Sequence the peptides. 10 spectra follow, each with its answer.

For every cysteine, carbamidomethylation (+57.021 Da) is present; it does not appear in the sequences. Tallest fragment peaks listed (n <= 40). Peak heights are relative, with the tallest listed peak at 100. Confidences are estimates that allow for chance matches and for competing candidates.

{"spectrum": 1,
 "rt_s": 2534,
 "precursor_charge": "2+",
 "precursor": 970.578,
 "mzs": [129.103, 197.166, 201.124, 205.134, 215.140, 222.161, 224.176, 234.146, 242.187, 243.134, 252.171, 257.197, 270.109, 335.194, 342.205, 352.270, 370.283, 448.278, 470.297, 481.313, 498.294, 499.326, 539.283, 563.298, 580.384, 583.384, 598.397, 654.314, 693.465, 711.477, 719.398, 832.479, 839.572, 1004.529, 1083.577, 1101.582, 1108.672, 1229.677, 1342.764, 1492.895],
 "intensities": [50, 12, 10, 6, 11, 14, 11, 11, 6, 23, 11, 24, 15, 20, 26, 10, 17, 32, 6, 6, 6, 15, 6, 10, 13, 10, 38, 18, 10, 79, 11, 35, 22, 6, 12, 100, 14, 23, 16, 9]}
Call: KKIEVIKPGDLGVDLTSK
Posterior probability: 99%
Modified residues: none | Elemental formula: C87H154N22O27 | Precursor neutral mass: 1939.141 Da
Fragment assignments:
y1-H2O: 129.103
LT internal: 215.140
y2: 234.146
KI internal: 242.187
IE internal: 243.134
b2: 257.197
PGD internal: 270.109
y3: 335.194
IEV internal: 342.205
b3-H2O: 352.270
b3: 370.283
y4: 448.278
KIEV internal: 470.297
b4-H2O: 481.313
b4: 499.326
PGDLGV internal: 539.283
y5: 563.298
b5-H2O: 580.384
b5: 598.397
b6-H2O: 693.465
b6: 711.477
y7: 719.398
y8: 832.479
b7: 839.572
y10: 1004.529
y11-H2O: 1083.577
y11: 1101.582
b10: 1108.672
y12: 1229.677
y13: 1342.764
b14: 1492.895

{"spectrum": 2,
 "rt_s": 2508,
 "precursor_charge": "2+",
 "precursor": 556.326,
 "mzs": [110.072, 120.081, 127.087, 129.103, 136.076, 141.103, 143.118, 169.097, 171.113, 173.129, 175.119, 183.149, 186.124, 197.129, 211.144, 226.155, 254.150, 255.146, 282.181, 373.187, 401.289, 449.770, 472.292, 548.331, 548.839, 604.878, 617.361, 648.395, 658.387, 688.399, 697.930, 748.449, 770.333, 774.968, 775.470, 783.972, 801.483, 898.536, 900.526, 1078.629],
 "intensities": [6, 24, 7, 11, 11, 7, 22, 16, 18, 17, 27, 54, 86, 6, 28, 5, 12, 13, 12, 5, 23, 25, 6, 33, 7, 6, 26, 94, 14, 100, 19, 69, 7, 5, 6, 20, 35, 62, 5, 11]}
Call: NVPLATDLIR
Posterior probability: 99%
Modified residues: none | Elemental formula: C49H86N14O15 | Precursor neutral mass: 1110.637 Da
Fragment assignments:
y1: 175.119
PL-CO internal: 183.149
a2: 186.124
VP internal: 197.129
PL internal: 211.144
PLA internal: 282.181
y3: 401.289
y8²⁺: 449.770
y5: 617.361
y6: 688.399
y7: 801.483
y8: 898.536

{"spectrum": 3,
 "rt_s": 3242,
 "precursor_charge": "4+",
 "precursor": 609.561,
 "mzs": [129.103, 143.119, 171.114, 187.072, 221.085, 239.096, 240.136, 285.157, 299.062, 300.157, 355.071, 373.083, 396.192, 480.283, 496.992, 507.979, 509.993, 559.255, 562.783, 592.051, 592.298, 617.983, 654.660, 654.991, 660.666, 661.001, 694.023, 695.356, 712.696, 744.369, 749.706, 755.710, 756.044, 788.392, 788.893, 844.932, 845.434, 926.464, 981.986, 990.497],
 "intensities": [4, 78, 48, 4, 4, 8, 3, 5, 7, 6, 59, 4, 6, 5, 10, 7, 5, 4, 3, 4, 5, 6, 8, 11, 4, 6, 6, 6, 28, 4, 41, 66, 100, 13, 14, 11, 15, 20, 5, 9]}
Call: AVEGVQYIADHLKAEDTDFSVK
Posterior probability: 90%
Modified residues: none | Elemental formula: C108H167N27O37 | Precursor neutral mass: 2434.215 Da
Fragment assignments:
y1-H2O: 129.103
a2: 143.119
b2: 171.114
EG internal: 187.072
GVQ internal: 285.157
b3: 300.157
y4: 480.283
b11²⁺: 592.298
y16³⁺: 617.983
y17³⁺: 660.666
y17³⁺ iso1: 661.001
y12²⁺: 695.356
y19³⁺: 712.696
y20³⁺: 755.710
y20³⁺ iso1: 756.044
y14²⁺: 788.392
y14²⁺ iso1: 788.893
y15²⁺: 844.932
y15²⁺ iso1: 845.434
y16²⁺: 926.464
y17-NH3²⁺: 981.986
y17²⁺: 990.497

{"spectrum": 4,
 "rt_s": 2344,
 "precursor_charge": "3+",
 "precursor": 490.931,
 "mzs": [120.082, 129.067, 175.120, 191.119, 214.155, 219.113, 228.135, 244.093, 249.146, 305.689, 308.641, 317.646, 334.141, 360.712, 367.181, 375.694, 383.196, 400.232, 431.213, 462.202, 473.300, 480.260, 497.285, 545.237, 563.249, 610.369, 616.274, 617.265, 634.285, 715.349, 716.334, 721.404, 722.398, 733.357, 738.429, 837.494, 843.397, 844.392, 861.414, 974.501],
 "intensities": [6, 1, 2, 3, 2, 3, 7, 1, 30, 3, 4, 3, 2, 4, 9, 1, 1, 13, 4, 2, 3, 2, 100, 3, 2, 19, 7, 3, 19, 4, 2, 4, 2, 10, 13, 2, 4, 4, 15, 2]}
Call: FADQTAVQLPPQR
Posterior probability: 99%
Modified residues: none | Elemental formula: C65H103N19O20 | Precursor neutral mass: 1469.771 Da
Fragment assignments:
F immonium: 120.082
y1: 175.120
a2: 191.119
b2: 219.113
VQ internal: 228.135
DQ internal: 244.093
y4²⁺: 249.146
y5²⁺: 305.689
b3: 334.141
y3: 400.232
b4: 462.202
y4-NH3: 480.260
y4: 497.285
b5-H2O: 545.237
b5: 563.249
y5: 610.369
b6-H2O: 616.274
b6-NH3: 617.265
b6: 634.285
b7-H2O: 715.349
b7-NH3: 716.334
y6-NH3: 721.404
b7: 733.357
y6: 738.429
y7: 837.494
b8-H2O: 843.397
b8-NH3: 844.392
b8: 861.414
b9: 974.501

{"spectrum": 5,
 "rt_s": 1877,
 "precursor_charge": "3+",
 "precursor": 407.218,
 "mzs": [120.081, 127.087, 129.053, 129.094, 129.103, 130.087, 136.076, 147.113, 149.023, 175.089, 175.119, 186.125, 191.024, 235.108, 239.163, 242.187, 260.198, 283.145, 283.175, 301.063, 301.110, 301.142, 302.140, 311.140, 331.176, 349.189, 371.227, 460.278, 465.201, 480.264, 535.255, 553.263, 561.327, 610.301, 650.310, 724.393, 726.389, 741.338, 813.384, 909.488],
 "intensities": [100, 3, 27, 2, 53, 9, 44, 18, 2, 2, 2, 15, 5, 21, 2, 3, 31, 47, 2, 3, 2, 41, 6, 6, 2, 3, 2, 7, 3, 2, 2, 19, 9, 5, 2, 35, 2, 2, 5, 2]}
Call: FYGKYTAEIK
Posterior probability: 99%
Modified residues: none | Elemental formula: C59H86N12O16 | Precursor neutral mass: 1218.632 Da
Fragment assignments:
F immonium: 120.081
y1-H2O: 129.103
y1-NH3: 130.087
Y immonium: 136.076
y1: 147.113
GK internal: 186.125
y2-H2O: 242.187
y2: 260.198
a2: 283.145
b2: 311.140
YGK internal: 349.189
y3-H2O: 371.227
y4: 460.278
YTAE internal: 465.201
y5: 561.327
y6: 724.393

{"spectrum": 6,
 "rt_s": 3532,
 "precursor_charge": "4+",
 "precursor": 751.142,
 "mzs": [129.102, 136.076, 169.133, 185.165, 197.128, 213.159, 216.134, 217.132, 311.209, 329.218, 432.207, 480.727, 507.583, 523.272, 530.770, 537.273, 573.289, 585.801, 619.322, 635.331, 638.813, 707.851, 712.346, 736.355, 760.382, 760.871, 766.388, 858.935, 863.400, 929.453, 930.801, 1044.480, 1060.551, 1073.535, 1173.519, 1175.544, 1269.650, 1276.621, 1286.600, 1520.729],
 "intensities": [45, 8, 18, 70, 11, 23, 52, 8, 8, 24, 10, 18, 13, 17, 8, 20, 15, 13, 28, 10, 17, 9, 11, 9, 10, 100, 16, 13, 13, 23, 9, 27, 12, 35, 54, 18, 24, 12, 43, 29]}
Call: VIPSQEHLNGPLPVPFTN[+0.9840]GEIQKENSR
Posterior probability: 90%
Modified residues: deamidation on N18 | Elemental formula: C132H209N37O43 | Precursor neutral mass: 3000.539 Da
Fragment assignments:
a2: 185.165
b2: 213.159
y13³⁺: 507.583
y9²⁺: 530.770
y11²⁺: 638.813
y12²⁺: 712.346
y13²⁺: 760.871
y15²⁺: 858.935
y9: 1060.551
y10: 1175.544
y11: 1276.621
y13: 1520.729

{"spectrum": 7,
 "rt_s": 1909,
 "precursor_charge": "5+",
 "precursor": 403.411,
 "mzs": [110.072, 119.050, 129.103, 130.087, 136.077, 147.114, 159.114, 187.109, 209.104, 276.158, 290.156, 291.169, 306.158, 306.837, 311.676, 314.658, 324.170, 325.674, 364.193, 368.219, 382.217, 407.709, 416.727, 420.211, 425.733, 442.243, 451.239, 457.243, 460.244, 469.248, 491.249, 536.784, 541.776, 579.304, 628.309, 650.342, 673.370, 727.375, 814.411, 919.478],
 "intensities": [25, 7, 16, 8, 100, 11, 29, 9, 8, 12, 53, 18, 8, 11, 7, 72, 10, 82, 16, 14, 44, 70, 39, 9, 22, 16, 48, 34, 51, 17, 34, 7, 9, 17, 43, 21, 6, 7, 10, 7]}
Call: RVGEHALSSYVSVHAESGK
Posterior probability: 99%
Modified residues: none | Elemental formula: C86H137N27O29 | Precursor neutral mass: 2012.019 Da
Fragment assignments:
H immonium: 110.072
y1-H2O: 129.103
y1-NH3: 130.087
Y immonium: 136.077
y1: 147.114
y2-NH3: 187.109
HA internal: 209.104
b5²⁺: 290.156
y3: 291.169
SVH-H2O internal: 306.158
y6²⁺: 314.658
SVH internal: 324.170
b6²⁺: 325.674
y7²⁺: 364.193
b7²⁺: 382.217
y8²⁺: 407.709
b8-H2O²⁺: 416.727
y4: 420.211
b8²⁺: 425.733
b4: 442.243
y9²⁺: 457.243
b9-H2O²⁺: 460.244
b9²⁺: 469.248
y5: 491.249
b10-H2O²⁺: 541.776
b5: 579.304
y6: 628.309
b6: 650.342
y7: 727.375
y8: 814.411
b9-H2O: 919.478

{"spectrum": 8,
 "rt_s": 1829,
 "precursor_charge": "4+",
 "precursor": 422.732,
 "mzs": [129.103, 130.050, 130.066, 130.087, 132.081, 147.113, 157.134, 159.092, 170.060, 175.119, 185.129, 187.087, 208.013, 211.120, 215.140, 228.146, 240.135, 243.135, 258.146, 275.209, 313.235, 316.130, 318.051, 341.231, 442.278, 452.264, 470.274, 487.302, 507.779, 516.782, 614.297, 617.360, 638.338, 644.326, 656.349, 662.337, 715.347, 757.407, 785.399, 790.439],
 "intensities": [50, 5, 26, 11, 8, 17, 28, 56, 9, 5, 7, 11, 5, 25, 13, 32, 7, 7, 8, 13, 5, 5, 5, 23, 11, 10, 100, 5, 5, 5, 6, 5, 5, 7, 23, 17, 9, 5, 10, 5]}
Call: ARLEWELKEEEKK
Posterior probability: 99%
Modified residues: none | Elemental formula: C75H122N20O24 | Precursor neutral mass: 1686.899 Da
Fragment assignments:
y1-H2O: 129.103
y1-NH3: 130.087
y1: 147.113
W immonium: 159.092
b2-NH3: 211.120
LE-CO internal: 215.140
b2: 228.146
LE internal: 243.135
y4-H2O²⁺: 258.146
y2: 275.209
a3: 313.235
EW internal: 316.130
b3: 341.231
a4: 442.278
y7²⁺: 452.264
b4: 470.274
y8-H2O²⁺: 507.779
y8²⁺: 516.782
b5-H2O: 638.338
y5-H2O: 644.326
b5: 656.349
y5: 662.337
b6: 785.399
y6: 790.439

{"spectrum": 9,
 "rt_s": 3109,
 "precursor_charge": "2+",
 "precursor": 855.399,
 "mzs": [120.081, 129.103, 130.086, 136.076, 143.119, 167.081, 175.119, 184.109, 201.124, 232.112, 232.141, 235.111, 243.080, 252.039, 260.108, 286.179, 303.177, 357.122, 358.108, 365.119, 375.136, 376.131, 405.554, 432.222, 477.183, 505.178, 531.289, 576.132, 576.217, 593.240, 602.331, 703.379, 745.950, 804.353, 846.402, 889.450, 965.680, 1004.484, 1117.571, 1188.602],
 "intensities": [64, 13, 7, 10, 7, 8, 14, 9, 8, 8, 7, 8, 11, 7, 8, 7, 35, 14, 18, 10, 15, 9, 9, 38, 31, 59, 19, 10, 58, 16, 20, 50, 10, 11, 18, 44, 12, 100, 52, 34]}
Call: QMDFAIDWTAVEAGR
Posterior probability: 99%
Modified residues: none | Elemental formula: C75H112N20O24S | Precursor neutral mass: 1708.783 Da
Fragment assignments:
F immonium: 120.081
y1: 175.119
a2: 232.112
y2: 232.141
b2-NH3: 243.080
b2: 260.108
y3: 303.177
b3-H2O: 357.122
b3-NH3: 358.108
b3: 375.136
y4: 432.222
b4-NH3: 505.178
y5: 531.289
b5-NH3: 576.217
b5: 593.240
y6: 602.331
y7: 703.379
parent-H2O²⁺: 846.402
y8: 889.450
y9: 1004.484
y10: 1117.571
y11: 1188.602

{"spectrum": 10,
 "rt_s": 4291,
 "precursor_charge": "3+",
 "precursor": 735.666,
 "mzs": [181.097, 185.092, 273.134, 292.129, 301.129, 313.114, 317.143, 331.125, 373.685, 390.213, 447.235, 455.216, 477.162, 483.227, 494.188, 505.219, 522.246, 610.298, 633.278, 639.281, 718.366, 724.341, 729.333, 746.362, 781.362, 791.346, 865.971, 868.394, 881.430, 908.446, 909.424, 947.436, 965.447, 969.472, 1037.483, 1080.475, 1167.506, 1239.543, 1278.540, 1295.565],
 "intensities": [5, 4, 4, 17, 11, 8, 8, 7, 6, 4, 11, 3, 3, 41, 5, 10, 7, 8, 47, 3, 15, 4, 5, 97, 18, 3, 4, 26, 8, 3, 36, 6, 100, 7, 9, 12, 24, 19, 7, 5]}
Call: HYGFQLYQSDPSGNYGGWK isolated at M+1
Posterior probability: 90%
Modified residues: none | Elemental formula: C102H134N26O30 | Precursor neutral mass: 2203.976 Da (M+1 peak)
Fragment assignments:
PS internal: 185.092
a2: 273.134
YQ internal: 292.129
b2: 301.129
QSD-H2O internal: 313.114
b5²⁺: 317.143
QSD internal: 331.125
b6²⁺: 373.685
y3: 390.213
y4: 447.235
b7²⁺: 455.216
y9²⁺: 483.227
YQSD internal: 494.188
b4: 505.219
y5: 610.298
b5: 633.278
y12-H2O²⁺: 639.281
a6: 718.366
y6: 724.341
parent-H2O³⁺: 729.333
b6: 746.362
y7: 781.362
y8: 868.394
a7: 881.430
b7: 909.424
y9-H2O: 947.436
y9: 965.447
b8: 1037.483
y10: 1080.475
y11: 1167.506
b10: 1239.543
y12-NH3: 1278.540
y12: 1295.565

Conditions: Derived from Homo sapiens. Protein cleavage by trypsin. Fragmentation: HCD.